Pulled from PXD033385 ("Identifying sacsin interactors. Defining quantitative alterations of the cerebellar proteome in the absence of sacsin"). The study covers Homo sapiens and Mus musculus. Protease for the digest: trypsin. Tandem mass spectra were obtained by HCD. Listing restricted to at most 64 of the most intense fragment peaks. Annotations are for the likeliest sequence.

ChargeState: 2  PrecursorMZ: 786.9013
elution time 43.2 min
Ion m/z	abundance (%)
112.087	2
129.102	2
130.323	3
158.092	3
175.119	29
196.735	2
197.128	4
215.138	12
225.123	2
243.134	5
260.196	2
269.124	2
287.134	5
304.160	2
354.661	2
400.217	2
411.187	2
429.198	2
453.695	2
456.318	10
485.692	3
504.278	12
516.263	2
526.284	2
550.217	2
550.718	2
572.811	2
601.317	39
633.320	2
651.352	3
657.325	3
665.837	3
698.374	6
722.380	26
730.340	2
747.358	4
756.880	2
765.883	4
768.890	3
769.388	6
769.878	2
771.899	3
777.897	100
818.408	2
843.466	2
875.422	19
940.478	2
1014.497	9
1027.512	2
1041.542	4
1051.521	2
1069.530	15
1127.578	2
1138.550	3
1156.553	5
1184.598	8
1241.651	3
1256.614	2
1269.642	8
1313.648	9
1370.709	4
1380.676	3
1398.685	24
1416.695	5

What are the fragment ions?
175.119 y1, 304.160 y2, 504.278 y4, 633.320 y5, 747.358 y6, 818.408 y7, 875.422 y8, 516.263 y9^2, 572.811 y10^2, 601.317 y11^2, 665.837 y12^2, 722.380 y13^2, 243.134 b2, 429.198 b4, 698.374 b6, 940.478 b9, 1069.530 b10, 1156.553 b11, 1269.642 b12, 1398.685 b13, 158.092 y1-17, 287.134 y2-17, 400.217 y3-17, 730.340 y6-17, 1014.497 y9-17, 1127.578 y10-17, 1184.598 y11-17, 1313.648 y12-17, 657.325 y12-17^2, 225.123 b2-18, 411.187 b4-18, 1051.521 b10-18, 1138.550 b11-18, 1380.676 b13-18, 215.138 a2, 1241.651 a12, 777.897 p-18^2, 112.087 immonium R-17

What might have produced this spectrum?
EIEGLRGANESLER (99%)

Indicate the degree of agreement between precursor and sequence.
Calculated m/z 786.9025 implies an error of -1.5 ppm.

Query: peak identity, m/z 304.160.
The peak at m/z 304.160 belongs to y2, i.e. the last 2 residues (ER), charge 1+.